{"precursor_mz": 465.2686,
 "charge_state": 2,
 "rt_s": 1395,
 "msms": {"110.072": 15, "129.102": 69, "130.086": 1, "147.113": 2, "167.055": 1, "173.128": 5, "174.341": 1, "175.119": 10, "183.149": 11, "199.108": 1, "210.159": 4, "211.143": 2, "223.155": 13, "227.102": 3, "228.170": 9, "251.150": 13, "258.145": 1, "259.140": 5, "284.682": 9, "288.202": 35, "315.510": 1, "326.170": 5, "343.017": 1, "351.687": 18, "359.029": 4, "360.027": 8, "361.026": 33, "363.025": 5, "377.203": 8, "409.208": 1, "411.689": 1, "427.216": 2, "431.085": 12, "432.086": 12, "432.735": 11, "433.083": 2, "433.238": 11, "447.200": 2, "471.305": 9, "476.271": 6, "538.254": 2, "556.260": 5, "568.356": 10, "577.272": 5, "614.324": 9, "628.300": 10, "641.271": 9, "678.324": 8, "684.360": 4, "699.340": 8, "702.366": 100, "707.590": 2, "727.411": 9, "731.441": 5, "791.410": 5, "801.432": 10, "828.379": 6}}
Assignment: none found
Neutral mass: 928.523 Da

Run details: Sample organism: Homo sapiens. The protease here was trypsin. Peptide fragmentation: HCD.